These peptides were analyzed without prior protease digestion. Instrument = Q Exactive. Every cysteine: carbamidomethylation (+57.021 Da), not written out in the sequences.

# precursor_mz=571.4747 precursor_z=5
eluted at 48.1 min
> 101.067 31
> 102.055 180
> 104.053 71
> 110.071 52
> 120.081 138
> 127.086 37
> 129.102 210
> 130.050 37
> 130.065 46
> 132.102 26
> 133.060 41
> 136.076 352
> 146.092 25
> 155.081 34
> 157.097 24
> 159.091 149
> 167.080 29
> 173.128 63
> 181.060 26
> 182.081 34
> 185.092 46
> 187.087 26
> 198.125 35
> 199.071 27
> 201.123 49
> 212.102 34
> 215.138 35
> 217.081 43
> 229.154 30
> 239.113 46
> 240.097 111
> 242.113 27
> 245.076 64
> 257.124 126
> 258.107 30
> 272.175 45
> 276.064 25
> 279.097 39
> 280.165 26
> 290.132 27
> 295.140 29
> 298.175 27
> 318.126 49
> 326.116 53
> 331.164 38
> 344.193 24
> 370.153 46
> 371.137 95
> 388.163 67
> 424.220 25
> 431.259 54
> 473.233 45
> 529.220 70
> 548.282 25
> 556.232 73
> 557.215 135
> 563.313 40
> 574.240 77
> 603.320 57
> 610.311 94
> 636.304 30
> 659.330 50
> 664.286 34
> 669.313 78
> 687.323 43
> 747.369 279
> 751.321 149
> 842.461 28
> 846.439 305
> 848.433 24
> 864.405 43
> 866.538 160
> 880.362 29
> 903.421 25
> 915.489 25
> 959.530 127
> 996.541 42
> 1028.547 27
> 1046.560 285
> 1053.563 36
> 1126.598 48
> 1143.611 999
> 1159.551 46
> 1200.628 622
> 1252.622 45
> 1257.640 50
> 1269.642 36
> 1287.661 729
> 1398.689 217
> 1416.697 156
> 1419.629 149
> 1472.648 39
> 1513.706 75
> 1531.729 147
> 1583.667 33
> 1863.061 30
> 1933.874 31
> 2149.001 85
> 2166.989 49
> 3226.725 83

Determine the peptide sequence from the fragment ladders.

The 5+ precursor ion, m/z 571.4747, has neutral mass 2852.337 Da.

From a start of water plus a proton (19.018), the y ions read from the C-terminal end:
y2 326.116: +307.098 = maybe C(+57.02) + F; order not shown
y4 610.311: +284.195 = maybe K + R; order not shown
y5 747.369: +137.058 = H
y6 846.439: +99.070 = V
y7 959.530: +113.091 = L/I
y8 1046.560: +87.030 = S
y9 1143.611: +97.051 = P
y10 1200.628: +57.017 = G
y11 1287.661: +87.033 = S
y12 1416.697: +129.036 = E
y13 1531.729: +115.032 = D
Intact peptide (MH+) less the final y ion: 1321.62 = a stretch that the mass alone does not identify

b ions in order from the N-terminus, measured from a proton (1.007):
b2 257.124: +256.117 = a mass that would fit Q + Q
b3 388.163: +131.039 = M
b4 574.240: +186.077 = W
b5 687.323: +113.083 = L/I
b ion 1159.551: +472.228 = a stretch that the mass alone does not identify

Given the precursor mass, the b ion at 1159.551 and the y ion at 1531.729 break bonds that are 163.07 apart: Y

These steps get as far as <256.117>MWL<472.228>YDESGPSLVH<284.195><307.098>, leaving the gaps open. I and L are not distinguished.

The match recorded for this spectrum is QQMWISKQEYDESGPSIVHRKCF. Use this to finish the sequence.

The gap of 256.117 is QQ, calculated 256.117.
The gap of 472.228 is SKQE, calculated 472.228.
The gap of 284.195 is RK, calculated 284.196.
The gap of 307.098 is C[+57.0215]F, calculated 307.099.
The peptide's calculated mass is 2852.337 Da.

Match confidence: 99%
Fragment annotation:
y9: 1143.61
y11: 1287.66
y10: 1200.63
immonium Y: 136.08
y6: 846.44
y8: 1046.56
y5: 747.37
y12-H2O: 1398.69
immonium E: 102.06
y12: 1416.70
b11-H2O: 1419.63
immonium W: 159.09
y13: 1531.73
immonium F: 120.08
b4-NH3: 557.22
y7: 959.53
b2: 257.12
b2-NH3: 240.10
b3-NH3: 371.14
y4: 610.31
y18-H2O: 2149.00
b5-H2O: 669.31
b4: 574.24
y13-H2O: 1513.71
b4-H2O: 556.23
immonium M: 104.05
b3: 388.16
internal DE: 245.08
internal IS-CO: 173.13
y2: 326.12
immonium H: 110.07
a5: 659.33
internal IS: 201.12
internal MW: 318.13
b9: 1159.55
internal PS: 185.09
b3-H2O: 370.15
b2-H2O: 239.11
internal SKQE: 473.23
internal ES: 217.08
b5: 687.32
internal YD: 279.10
internal GP-CO: 127.09
y11-H2O: 1269.64
internal GP: 155.08
y16-H2O: 1933.87
internal QE: 258.11
internal PS-H2O: 167.08
internal PSI: 298.18
y8-H2O: 1028.55
internal MW-CO: 290.13
internal SGP: 242.11
internal ES-H2O: 199.07
internal PSI-H2O: 280.17
y15-H2O++: 903.42
internal PS-CO: 157.10
internal SKQ: 344.19